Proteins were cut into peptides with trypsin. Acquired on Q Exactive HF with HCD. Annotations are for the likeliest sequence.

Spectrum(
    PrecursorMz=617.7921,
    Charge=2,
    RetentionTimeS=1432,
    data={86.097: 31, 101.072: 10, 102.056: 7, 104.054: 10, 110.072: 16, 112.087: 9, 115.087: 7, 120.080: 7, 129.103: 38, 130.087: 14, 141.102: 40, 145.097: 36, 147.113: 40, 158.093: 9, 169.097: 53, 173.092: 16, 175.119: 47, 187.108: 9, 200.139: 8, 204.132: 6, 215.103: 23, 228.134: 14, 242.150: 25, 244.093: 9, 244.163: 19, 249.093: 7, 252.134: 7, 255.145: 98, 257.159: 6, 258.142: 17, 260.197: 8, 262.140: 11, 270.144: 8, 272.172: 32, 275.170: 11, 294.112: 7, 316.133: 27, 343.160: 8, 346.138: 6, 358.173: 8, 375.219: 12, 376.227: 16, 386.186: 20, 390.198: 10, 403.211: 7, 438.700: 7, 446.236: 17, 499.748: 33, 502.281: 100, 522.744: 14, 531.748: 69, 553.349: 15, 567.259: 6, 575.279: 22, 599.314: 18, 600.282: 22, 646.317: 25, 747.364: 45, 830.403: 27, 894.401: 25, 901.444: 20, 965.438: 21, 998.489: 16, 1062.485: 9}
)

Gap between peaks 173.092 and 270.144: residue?
The gap equals 97.052 and corresponds to proline (P), which has a residue mass of 97.053.

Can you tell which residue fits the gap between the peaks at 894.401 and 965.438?
It works out to 71.037, which fits alanine (A) (residue mass 71.037).

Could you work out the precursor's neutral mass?
Neutral mass: 1233.570 Da; formula: (m/z − 1.00728) × 2.

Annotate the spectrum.
ion	m/z
y(1) +R	175.12
y(4) +AAE	446.24
y(5) +E	575.28
y(6) +A	646.32
y(7) +T	747.36
y(8) +M[Oxidation]	894.40
y(9) +A	965.44
y(10) +P	1062.49
y(10)^2	531.75
b(2) +TA	173.09
b(3) +P	270.14
y(1)-NH3	158.09
y(3)-NH3	358.17
y(8)-CH4SO	830.40
y(8)-H2O^2	438.70
y(9)-CH4SO	901.44
y(10)-CH4SO	998.49
y(10)-CH4SO^2	499.75
y(10)-H2O^2	522.74
b(3)-H2O	252.13
a(2)	145.10
a(3)	242.15
internal PAM[Oxidation]	316.13
internal AEAA	343.16
imm. E	102.06
imm. M	104.05
imm. R-NH3	112.09

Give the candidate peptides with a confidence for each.
TAPAM[Oxidation]TAEAAER
P(correct): 0.99

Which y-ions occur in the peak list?
y1, y4, y5, y6, y7, y8, y9 and y10.

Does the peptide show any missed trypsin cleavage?
There are none.

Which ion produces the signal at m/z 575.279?
m/z 575.279, ion y(5), the last 5 residues (EAAER), charge 1+.

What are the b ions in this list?
b2 and b3.